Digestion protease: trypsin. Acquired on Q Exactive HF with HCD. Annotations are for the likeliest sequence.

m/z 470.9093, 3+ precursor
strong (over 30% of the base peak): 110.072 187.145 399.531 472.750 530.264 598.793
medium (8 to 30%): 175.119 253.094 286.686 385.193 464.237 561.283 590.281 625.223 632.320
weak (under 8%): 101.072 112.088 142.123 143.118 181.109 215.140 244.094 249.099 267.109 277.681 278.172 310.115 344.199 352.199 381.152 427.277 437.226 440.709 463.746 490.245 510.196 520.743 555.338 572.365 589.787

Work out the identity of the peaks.
mz,ion
101.072,Q immonium
110.072,H immonium
112.088,R-NH3 immonium
175.119,y(1)
187.145,a(2)
215.140,b(2)
244.094,int(DQ)
253.094,int(HD)
278.172,y(4)-NH3 2+
286.686,y(4) 2+
344.199,y(5) 2+
352.199,b(3)
381.152,int(HDQ)
399.531,y(9) 3+
427.277,y(3)-NH3
437.226,y(10) 3+
463.746,y(7)-H2O 2+
464.237,y(7)-NH3 2+
472.750,y(7) 2+
510.196,int(HDQE)
530.264,y(8) 2+
555.338,y(4)-NH3
572.365,y(4)
589.787,y(9)-H2O 2+
590.281,y(9)-NH3 2+
598.793,y(9) 2+

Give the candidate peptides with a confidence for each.
TIHDQEDQLRR
Match confidence: almost certain
Could also be: -